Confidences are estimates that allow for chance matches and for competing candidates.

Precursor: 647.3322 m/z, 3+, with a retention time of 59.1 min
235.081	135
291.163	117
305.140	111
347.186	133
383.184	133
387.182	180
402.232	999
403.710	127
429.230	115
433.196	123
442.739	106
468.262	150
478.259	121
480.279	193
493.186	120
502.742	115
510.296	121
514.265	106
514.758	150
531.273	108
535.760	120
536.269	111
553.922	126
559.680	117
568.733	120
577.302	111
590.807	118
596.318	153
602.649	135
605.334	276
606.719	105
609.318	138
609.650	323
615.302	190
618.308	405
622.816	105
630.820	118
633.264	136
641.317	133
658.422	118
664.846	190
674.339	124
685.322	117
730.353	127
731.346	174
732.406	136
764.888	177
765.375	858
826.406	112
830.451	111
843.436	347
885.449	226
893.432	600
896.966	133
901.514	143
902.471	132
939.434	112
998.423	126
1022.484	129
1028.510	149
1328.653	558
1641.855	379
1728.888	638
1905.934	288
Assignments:
y(4): 402.232
y(5) +E: 531.273
y(6) +S: 618.308
y(7) +F: 765.375
y(9) +GA: 893.432
y(13): 1328.653
y(15)^2 +SI: 764.888
y(16) +L: 1641.855
y(17) +S: 1728.888
y(18)^3 +P: 609.318
b(8)^2: 403.710
b(9)-17: 902.471
Match: NPSLSIHGIQGAFSEPGTK (almost certain, 99%)
Modifications: none
Order not fixed by the main ion series: S5-I6, H7-G8, I9-Q10, G11-A12, P16-K19

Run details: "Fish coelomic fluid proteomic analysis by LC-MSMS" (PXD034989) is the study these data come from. The proteins underwent trypsin digestion. Instrument: timsTOF Pro.